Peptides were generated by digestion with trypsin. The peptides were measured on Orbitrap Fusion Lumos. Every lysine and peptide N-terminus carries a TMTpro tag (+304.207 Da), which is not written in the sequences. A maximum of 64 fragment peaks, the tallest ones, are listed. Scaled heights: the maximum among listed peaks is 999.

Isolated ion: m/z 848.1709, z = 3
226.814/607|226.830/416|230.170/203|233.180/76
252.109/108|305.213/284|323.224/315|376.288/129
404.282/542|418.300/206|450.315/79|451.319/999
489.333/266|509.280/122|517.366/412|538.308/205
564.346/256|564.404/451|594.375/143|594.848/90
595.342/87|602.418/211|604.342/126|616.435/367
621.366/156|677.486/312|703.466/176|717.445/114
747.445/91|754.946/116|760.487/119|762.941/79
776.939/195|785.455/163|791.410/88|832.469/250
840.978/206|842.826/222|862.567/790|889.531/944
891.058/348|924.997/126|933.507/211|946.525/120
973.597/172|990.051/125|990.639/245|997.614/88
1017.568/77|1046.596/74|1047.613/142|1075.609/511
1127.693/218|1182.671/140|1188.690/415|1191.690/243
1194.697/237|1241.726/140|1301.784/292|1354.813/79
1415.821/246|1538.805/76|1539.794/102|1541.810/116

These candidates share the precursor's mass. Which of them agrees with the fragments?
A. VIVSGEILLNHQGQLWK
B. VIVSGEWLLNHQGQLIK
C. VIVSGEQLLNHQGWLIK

Option B: VIVSGEWLLNHQGQLIK. The b and y ions that match come to 8 for A, 24 for B and 12 for C.

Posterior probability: 99%
Ions assigned: 451.319 y(1), 564.404 y(2), 677.486 y(3), 862.567 y(5), 1127.693 y(7), 564.346 y(7)²⁺, 1241.726 y(8), 621.366 y(8)²⁺, 1354.813 y(9), 404.282 b(1), 517.366 b(2), 616.435 b(3), 703.466 b(4), 760.487 b(5), 889.531 b(6), 1075.609 b(7), 1188.690 b(8), 1301.784 b(9), 1415.821 b(10), 776.939 b(11)²⁺, 840.978 b(12)²⁺, 933.507 b(14)²⁺, 990.051 b(15)²⁺, 1046.596 b(16)²⁺, 973.597 y(6)-NH3, 924.997 b(14)-NH3²⁺, 376.288 a(1), 1047.613 a(7), 252.109 int NH, 305.213 cleaved tag